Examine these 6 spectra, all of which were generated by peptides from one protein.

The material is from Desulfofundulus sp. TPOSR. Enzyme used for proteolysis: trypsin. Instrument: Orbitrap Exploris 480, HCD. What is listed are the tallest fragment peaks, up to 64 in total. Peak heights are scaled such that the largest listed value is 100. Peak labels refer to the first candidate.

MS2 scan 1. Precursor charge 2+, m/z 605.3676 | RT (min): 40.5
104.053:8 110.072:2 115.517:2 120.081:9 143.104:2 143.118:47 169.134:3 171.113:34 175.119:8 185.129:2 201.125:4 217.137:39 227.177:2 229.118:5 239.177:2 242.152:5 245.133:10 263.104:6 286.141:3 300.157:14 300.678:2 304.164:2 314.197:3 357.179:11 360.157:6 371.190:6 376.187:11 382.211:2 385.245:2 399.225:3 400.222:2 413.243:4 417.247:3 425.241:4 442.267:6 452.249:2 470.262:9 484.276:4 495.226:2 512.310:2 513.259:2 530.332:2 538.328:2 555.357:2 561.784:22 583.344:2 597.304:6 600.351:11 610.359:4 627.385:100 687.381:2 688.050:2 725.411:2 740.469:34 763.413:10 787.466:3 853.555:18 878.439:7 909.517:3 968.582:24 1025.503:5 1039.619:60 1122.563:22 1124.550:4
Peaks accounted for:
- 175.119: y1
- 304.164: y2
- 417.247: y3
- 530.332: y4
- 627.385: y5
- 314.197: y5 2+
- 740.469: y6
- 853.555: y7
- 968.582: y8
- 1039.619: y9
- 171.113: b2
- 242.152: b3
- 357.179: b4
- 470.262: b5
- 583.344: b6
- 400.222: y3-NH3
- 610.359: y5-NH3
- 452.249: b5-H2O
- 143.118: a2
- 442.267: a5
- 555.357: a6
- 201.125: internal DL-CO
- 227.177: internal LL
- 229.118: internal DL
- 286.141: internal VAD
- 300.157: internal ADL
- 399.225: internal VADL
- 413.243: internal ADLL
Peptide matches: {"AVADLLPILER": "99%"}

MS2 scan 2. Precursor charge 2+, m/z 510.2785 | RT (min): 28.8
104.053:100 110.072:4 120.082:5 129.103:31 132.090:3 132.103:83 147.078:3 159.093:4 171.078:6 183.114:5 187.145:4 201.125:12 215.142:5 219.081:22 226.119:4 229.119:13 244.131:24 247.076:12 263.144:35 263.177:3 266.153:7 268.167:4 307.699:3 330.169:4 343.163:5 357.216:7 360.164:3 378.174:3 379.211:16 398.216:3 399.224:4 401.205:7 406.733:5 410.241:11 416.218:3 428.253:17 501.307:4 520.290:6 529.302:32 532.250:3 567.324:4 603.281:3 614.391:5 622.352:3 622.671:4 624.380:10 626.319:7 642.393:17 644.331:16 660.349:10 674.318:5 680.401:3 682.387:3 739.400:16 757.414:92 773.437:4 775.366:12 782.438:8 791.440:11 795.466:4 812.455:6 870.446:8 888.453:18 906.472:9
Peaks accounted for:
- 132.103: y1
- 263.144: y2
- 378.174: y3
- 791.440: y7
- 906.472: y8
- 229.119: b2
- 357.216: b3
- 428.253: b4
- 529.302: b5
- 642.393: b6
- 757.414: b7
- 379.211: b7 2+
- 888.453: b8
- 360.164: y3-H2O
- 410.241: b4-H2O
- 624.380: b6-H2O
- 739.400: b7-H2O
- 870.446: b8-H2O
- 201.125: a2
- 501.307: a5
- 614.391: a6
- 187.145: internal TI-CO
- 215.142: internal TI
- 219.081: internal DM-CO
- 244.131: internal DK
- 247.076: internal DM
- 330.169: internal TID
- 401.205: internal ATID
- 416.218: internal DKAT
- 104.053: Imm-M
Peptide matches: {"LDKATIDML": "99%"}

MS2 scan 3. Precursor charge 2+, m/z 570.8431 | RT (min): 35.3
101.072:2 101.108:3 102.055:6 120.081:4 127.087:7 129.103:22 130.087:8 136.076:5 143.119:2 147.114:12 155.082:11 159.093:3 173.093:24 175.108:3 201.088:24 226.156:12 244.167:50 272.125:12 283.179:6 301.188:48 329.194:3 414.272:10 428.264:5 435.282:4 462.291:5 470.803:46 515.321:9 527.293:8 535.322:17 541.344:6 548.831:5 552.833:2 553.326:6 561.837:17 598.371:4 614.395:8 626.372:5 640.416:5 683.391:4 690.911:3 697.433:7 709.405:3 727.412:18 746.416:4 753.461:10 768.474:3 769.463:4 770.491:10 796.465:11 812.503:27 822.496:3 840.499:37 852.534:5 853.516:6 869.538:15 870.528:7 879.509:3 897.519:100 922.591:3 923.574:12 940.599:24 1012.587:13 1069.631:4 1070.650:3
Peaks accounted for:
- 147.114: y1
- 244.167: y2
- 301.188: y3
- 414.272: y4
- 515.321: y5
- 614.395: y6
- 770.491: y7
- 435.282: y8 2+
- 940.599: y9
- 470.803: y9 2+
- 1069.631: y10
- 535.322: y10 2+
- 201.088: b2
- 272.125: b3
- 527.293: b5
- 727.412: b7
- 840.499: b8
- 897.519: b9
- 129.103: y1-H2O
- 130.087: y1-NH3
- 226.156: y2-H2O
- 283.179: y3-H2O
- 753.461: y7-NH3
- 852.534: y8-NH3
- 922.591: y9-H2O
- 923.574: y9-NH3
- 462.291: y9-NH3 2+
- 709.405: b7-H2O
- 879.509: b9-H2O
- 173.093: a2
- 812.503: a8
- 561.837: prec-H2O 2+
- 127.087: internal GP-CO
- 155.082: internal GP
- 101.108: Imm-K
- 102.055: Imm-E
Peptide matches: {"AEAVRVTLGPK": "99%"}

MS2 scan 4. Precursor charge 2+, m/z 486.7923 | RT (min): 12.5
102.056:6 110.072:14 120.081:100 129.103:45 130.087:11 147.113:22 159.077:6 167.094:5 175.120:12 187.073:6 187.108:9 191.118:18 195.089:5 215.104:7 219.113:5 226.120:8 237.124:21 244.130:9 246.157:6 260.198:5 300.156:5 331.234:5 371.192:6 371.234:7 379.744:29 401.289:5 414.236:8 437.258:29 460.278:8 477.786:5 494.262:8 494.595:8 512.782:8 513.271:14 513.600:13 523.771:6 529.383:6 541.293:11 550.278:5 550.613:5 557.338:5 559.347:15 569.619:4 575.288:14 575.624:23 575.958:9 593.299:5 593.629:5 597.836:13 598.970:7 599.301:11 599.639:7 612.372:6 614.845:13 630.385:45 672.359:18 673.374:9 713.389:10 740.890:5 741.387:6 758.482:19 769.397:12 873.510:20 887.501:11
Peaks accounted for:
- 147.113: y1
- 260.198: y2
- 331.234: y3
- 460.278: y4
- 559.347: y5
- 630.385: y6
- 758.482: y7
- 379.744: y7 2+
- 873.510: y8
- 437.258: y8 2+
- 215.104: b2
- 414.236: b4
- 713.389: b7
- 129.103: y1-H2O
- 130.087: y1-NH3
- 612.372: y6-H2O
- 371.234: y7-NH3 2+
- 187.108: a2
- 477.786: prec-H2O 2+
- 300.156: internal AVE
- 371.192: internal AVEA
- 102.056: Imm-E
Peptide matches: {"VDKAVEAIK": "99%"}

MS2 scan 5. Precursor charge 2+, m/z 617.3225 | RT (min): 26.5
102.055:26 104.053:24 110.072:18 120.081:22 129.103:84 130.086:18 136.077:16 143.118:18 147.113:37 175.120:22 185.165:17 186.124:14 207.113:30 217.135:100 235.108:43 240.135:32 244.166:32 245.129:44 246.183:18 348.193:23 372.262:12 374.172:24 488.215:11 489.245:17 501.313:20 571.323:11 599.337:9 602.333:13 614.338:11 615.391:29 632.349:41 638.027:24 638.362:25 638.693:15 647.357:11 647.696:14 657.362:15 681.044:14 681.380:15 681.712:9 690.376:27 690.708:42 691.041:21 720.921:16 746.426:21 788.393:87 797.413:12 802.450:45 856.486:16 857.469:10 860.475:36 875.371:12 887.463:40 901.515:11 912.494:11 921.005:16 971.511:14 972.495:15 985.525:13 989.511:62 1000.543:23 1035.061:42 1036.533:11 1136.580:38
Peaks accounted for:
- 147.113: y1
- 246.183: y2
- 615.391: y6
- 746.426: y7
- 860.475: y8
- 989.511: y9
- 1136.580: y10
- 245.129: b2
- 374.172: b3
- 488.215: b4
- 875.371: b8
- 129.103: y1-H2O
- 130.086: y1-NH3
- 971.511: y9-H2O
- 972.495: y9-NH3
- 217.135: a2
- 102.055: Imm-E
- 104.053: Imm-M
- 120.081: Imm-F
Peptide matches: {"PFENMGAQLVK": "99%"}

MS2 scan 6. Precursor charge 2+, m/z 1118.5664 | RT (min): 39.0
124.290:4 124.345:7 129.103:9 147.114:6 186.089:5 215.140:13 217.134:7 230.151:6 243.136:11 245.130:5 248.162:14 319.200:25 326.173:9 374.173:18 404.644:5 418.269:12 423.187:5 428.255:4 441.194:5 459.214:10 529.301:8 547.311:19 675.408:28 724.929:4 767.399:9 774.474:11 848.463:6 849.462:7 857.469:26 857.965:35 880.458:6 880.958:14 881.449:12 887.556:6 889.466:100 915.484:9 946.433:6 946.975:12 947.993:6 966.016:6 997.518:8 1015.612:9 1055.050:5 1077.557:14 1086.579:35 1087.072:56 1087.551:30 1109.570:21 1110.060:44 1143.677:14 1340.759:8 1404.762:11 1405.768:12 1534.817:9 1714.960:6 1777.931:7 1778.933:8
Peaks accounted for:
- 147.114: y1
- 248.162: y2
- 319.200: y3
- 418.269: y4
- 547.311: y5
- 675.408: y6
- 774.474: y7
- 887.556: y8
- 1015.612: y9
- 1143.677: y11
- 1404.762: y13
- 767.399: y14 2+
- 1777.931: y16
- 889.466: y16 2+
- 946.975: y17 2+
- 997.518: y18 2+
- 243.136: b2
- 459.214: b4
- 946.433: b8
- 129.103: y1-H2O
- 230.151: y2-H2O
- 529.301: y5-H2O
- 1340.759: y13-CH4SO
- 857.469: y16-CH4SO 2+
- 880.458: y16-H2O 2+
- 880.958: y16-NH3 2+
- 326.173: b3-H2O
- 441.194: b4-H2O
- 215.140: a2
- 1109.570: prec-H2O 2+
- 1110.060: prec-NH3 2+
- 217.134: internal PF-CO
- 245.130: internal PF
- 374.173: internal PFE
- 428.255: internal KEVA
- 857.965: y16-CH4SO 2+ 13C
- 1405.768: y13 13C
- 1778.933: y16 13C
Peptide matches: {"ELTDPFENM(ox)GAQLVKEVATK": "99%"}

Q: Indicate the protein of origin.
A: Chaperonin GroEL (groEL, A0A1M6E6S5, Desulfofundulus thermosubterraneus).

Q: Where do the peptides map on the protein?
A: AEAVRVTLGPK (24-34), ELTDPFENMGAQLVKEVATK (61-80), PFENMGAQLVK (65-75), VDKAVEAIK (124-132), AVADLLPILER (228-238), LDKATIDML (308-316).

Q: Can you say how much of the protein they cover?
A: Sequence coverage: 60/539 residues, 11%.